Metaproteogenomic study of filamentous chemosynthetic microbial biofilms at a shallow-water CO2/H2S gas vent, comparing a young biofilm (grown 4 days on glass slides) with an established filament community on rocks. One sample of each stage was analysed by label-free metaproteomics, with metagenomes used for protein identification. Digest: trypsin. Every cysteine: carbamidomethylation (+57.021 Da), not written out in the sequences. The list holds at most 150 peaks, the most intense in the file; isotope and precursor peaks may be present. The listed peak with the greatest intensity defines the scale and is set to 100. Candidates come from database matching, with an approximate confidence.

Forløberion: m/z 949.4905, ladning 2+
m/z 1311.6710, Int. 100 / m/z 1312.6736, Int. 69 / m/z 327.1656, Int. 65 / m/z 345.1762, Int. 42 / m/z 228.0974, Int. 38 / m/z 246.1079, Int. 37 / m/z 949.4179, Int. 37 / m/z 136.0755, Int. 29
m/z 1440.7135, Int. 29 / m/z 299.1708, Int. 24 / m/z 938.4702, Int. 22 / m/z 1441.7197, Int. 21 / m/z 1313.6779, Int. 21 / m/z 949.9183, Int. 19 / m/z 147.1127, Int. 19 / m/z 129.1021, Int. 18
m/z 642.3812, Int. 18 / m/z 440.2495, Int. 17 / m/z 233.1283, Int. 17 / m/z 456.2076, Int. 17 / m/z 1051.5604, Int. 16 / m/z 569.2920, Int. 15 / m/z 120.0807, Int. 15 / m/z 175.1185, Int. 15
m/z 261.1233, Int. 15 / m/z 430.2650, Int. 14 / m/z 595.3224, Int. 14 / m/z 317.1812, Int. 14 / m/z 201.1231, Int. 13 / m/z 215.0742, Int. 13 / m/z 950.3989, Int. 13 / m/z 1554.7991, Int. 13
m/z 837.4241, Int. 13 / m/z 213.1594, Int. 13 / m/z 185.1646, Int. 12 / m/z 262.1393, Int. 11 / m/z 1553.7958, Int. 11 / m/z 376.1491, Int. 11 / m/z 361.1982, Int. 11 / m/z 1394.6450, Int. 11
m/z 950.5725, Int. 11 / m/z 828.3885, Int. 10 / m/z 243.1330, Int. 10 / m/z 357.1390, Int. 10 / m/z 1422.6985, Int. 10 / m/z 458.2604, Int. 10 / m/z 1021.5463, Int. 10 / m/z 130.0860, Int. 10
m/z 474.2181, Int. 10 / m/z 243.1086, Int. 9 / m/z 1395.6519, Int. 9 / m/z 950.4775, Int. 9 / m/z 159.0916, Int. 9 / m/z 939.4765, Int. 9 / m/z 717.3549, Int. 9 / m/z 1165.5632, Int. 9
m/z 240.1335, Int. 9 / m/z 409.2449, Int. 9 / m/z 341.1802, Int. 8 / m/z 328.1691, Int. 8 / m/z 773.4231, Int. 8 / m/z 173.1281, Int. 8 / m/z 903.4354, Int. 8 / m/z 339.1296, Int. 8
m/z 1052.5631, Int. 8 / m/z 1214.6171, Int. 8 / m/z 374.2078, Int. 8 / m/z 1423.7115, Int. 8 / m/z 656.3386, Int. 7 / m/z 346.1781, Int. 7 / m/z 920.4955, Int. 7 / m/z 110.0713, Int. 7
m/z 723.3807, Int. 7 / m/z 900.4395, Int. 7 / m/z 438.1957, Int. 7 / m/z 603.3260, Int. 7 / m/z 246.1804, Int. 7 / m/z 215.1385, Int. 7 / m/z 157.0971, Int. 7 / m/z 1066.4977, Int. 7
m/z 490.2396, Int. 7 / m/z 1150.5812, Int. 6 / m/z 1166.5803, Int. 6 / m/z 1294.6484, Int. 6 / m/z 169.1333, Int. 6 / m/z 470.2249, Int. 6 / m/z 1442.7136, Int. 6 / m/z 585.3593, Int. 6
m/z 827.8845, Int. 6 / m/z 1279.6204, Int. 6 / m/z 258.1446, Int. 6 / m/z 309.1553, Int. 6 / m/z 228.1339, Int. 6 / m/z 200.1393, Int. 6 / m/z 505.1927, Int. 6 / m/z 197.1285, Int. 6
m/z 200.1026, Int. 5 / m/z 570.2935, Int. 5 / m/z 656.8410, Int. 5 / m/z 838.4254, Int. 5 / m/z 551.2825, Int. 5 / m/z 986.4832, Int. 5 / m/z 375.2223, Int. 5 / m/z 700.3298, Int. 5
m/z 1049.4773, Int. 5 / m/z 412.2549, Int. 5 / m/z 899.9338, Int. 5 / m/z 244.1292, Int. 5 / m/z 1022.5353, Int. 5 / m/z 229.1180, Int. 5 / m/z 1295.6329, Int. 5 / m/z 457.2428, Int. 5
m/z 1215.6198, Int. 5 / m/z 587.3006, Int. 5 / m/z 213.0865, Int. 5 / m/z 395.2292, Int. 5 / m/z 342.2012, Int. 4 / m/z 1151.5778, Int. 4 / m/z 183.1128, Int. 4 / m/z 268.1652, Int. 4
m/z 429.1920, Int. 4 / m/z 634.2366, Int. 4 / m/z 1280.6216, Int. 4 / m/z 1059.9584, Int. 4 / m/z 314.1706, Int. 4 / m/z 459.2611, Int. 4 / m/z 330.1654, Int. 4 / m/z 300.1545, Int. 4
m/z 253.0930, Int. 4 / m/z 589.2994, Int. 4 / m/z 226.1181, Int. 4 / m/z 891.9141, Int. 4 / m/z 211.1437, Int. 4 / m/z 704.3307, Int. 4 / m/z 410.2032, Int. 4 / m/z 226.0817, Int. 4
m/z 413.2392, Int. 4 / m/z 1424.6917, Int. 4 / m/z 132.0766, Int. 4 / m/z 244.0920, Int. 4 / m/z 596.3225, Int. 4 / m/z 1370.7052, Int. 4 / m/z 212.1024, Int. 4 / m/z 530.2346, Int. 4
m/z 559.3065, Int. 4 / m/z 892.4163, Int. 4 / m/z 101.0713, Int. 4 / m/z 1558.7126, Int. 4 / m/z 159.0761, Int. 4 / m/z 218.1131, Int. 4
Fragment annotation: 147.1127 -> y1, 246.1804 -> y2, 409.2449 -> y3, 595.3224 -> y4, 723.3807 -> y5, 837.4241 -> y6, 938.4702 -> y7, 1051.5604 -> y8, 1214.6171 -> y9, 1311.6710 -> y10, 656.3386 -> y10^2+, 1440.7135 -> y11, 1553.7958 -> y12, 246.1079 -> b3, 345.1762 -> b4, 458.2604 -> b5, 587.3006 -> b6, 129.1021 -> y1-H2O, 130.0860 -> y1-NH3, 1294.6484 -> y10-NH3, 1422.6985 -> y11-H2O, 228.0974 -> b3-H2O, 327.1656 -> b4-H2O, 440.2495 -> b5-H2O, 569.2920 -> b6-H2O, 218.1131 -> a3, 317.1812 -> a4, 430.2650 -> a5, 559.3065 -> a6, 159.0761 -> GT internal, 173.1281 -> TV-CO internal, 183.1128 -> TV-H2O internal, 185.1646 -> VI-CO internal, 197.1285 -> LT-H2O internal, 201.1231 -> TV internal, 213.1594 -> VI internal, 215.1385 -> LT internal, 233.1283 -> PY-CO internal, 240.1335 -> GTV-H2O internal, 243.1086 -> NQ internal, 243.1330 -> IE internal, 258.1446 -> GTV internal, 261.1233 -> PY internal, 342.2012 -> VIE internal, 374.2078 -> PYL internal, 457.2428 -> LTNQ internal, 530.2346 -> TNQW internal, 589.2994 -> PYLTN internal, 717.3549 -> PYLTNQ internal, 101.0713 -> Q immonium, 136.0755 -> Y immonium, 159.0916 -> W immonium, 328.1691 -> b4-H2O 13C, 346.1781 -> b4 13C, 459.2611 -> b5 13C, 570.2935 -> b6-H2O 13C, 596.3225 -> y4 13C, 656.8410 -> y10^2+ 13C, 838.4254 -> y6 13C, 939.4765 -> y7 13C, 1052.5631 -> y8 13C, 1215.6198 -> y9 13C, 1312.6736 -> y10 13C, 1313.6779 -> y10 13C2, 1423.7115 -> y11-H2O 13C, 1441.7197 -> y11 13C, 1442.7136 -> y11 13C2, 1554.7991 -> y12 13C
Peptide call: SGTVIEPYLTNQWYVK, 0.99
Modified residues: none
Elemental formula: C89H132N20O26
Calculated monoisotopic mass: 1896.9622 Da
Precursor mass error: +2.3 ppm
Bond coverage: 13 of 15
Order not shown by the fragments: S1-T3